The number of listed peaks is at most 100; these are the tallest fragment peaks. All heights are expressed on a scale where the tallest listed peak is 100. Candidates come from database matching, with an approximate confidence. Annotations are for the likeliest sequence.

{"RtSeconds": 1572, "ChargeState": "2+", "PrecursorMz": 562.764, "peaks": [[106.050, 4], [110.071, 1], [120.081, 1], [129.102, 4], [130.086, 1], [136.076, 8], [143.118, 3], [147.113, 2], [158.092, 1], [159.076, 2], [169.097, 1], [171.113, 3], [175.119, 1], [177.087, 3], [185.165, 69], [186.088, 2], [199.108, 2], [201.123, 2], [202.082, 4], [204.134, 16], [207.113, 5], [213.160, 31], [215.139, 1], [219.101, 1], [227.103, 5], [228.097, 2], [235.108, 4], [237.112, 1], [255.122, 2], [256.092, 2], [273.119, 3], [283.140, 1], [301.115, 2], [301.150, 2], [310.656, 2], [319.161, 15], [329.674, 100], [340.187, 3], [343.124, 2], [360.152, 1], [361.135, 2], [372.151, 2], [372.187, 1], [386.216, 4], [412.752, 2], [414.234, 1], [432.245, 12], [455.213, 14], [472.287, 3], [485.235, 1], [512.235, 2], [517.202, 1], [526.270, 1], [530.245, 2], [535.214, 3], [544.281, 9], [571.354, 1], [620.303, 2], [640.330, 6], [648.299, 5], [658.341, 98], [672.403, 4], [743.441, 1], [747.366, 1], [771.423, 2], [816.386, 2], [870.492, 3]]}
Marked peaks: 106.050 [y1], 177.087 [y2], 235.108 [b2], 535.214 [b5], 648.299 [b6], 747.366 [b7], 159.076 [y2-H2O], 273.119 [y3-H2O], 360.152 [y4-H2O], 361.135 [y4-NH3], 517.202 [b5-H2O], 816.386 [b8-H2O], 207.113 [a2], 620.303 [a6], 136.076 [immonium Y]
Interpretation: YAGQDIVSNAS - probable, 90%
Calculated mass: 1123.5146 Da; Matched intensity: 9%; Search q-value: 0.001; Precursor neutral mass: 1123.513 Da; Order not fixed by the main ion series: Y1-A2, G3-D5, S8-N9

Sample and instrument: The proteins had been digested by trypsin. Acquired on Orbitrap Exploris 480 with HCD.